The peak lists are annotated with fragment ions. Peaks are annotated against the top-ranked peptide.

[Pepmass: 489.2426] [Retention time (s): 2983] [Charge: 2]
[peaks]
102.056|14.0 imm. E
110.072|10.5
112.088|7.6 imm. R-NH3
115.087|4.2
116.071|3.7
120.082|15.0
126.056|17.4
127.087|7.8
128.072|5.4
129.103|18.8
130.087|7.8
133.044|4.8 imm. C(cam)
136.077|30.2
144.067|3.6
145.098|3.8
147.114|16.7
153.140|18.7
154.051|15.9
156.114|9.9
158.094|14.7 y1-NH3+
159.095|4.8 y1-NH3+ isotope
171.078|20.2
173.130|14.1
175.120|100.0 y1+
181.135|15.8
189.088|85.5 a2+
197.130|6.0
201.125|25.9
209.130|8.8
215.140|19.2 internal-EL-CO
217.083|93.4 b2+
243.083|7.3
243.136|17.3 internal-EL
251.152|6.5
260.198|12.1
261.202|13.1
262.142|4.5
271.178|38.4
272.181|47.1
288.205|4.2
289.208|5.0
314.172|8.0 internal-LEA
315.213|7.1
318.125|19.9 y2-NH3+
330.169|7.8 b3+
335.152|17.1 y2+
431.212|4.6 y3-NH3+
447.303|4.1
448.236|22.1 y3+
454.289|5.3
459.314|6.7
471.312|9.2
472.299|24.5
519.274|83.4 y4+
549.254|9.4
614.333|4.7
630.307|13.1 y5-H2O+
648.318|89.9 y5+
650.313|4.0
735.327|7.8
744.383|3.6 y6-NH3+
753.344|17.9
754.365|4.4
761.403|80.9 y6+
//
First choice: SELEAIC[Carbamidomethyl]R [99%]
Matched intensity: 58%
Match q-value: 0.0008
Measured neutral mass: 976.471 Da
Stretches of unproven order: S1-E2

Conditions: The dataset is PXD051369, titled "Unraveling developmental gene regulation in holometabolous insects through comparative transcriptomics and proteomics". The sample was prepared from Bombyx mori. The sample: material: whole animal; time: egg, freshly laid (white); stage: egg. Proteolysis: trypsin. For these measurements the instrument was Orbitrap Exploris 480 and fragmentation was done by HCD.